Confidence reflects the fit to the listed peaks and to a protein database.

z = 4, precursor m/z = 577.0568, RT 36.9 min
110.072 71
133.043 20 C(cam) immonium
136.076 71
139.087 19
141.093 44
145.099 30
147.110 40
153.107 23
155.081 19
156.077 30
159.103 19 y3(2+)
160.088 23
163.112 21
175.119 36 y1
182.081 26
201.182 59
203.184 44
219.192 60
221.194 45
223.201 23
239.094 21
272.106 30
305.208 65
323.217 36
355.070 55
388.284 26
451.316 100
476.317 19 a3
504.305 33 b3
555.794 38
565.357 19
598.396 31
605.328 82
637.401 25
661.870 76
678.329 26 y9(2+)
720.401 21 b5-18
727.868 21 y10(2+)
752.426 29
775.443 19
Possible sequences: {"[+304.2054]-AGAFSIVC[+57.0215]SDK[+304.2054]DEAAR": 0.90}
PTMs: an iTRAQ 8-plex tag on the N-terminus, carbamidomethylation on C8 and an iTRAQ 8-plex tag on K11
Formula: C84[13C]14H161N27[15N]2O32S
Calculated mass: 2304.1994 Da
Precursor error: -0.5 ppm
Intensity explained: 13%
Backbone bonds with an ion: 5 of 15

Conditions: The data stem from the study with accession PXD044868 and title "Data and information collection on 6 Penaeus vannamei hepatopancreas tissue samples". Species: Penaeus vannamei. Experimental condition: material: hepatopancreas; treatment: white spot syndrome virus infection; time: 12 h post infection. The sample was digested using trypsin. Acquisition was done on Q Exactive HF.